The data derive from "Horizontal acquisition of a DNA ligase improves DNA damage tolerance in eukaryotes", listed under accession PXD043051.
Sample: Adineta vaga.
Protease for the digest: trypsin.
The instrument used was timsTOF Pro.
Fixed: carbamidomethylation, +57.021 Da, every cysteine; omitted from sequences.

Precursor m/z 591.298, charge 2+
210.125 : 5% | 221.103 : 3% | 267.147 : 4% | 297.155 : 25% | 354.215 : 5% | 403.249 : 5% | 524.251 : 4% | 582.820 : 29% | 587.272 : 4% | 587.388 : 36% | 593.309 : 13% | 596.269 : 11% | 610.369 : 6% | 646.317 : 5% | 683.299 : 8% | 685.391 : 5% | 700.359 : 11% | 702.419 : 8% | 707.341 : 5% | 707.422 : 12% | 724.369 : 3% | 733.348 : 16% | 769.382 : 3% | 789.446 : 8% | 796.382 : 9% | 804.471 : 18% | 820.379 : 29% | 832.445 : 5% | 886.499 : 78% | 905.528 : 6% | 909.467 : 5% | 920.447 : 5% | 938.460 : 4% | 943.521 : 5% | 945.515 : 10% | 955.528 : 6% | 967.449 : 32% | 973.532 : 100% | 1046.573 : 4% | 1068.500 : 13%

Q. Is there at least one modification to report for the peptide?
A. None to report.

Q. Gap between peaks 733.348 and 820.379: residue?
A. Gap: 87.031 | Match: serine (S) | Residue mass: 87.032

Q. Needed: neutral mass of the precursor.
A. From (m/z − 1.00728) × 2 we get 1180.581 Da.

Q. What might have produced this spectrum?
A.
1) ITFSSNDELR - 99%

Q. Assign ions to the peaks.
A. 646.317 [y5], 733.348 [y6], 820.379 [y7], 967.449 [y8], 1068.500 [y9]

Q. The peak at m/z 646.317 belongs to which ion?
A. Assignment for m/z 646.317: y5, i.e. the last 5 residues (NDELR), charge 1+.

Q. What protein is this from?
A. Sequestosome-1 (BJG266_LOCUS34774, A0A815H0L8, Adineta steineri), residues 66 to 75 (shared; other genes: 3).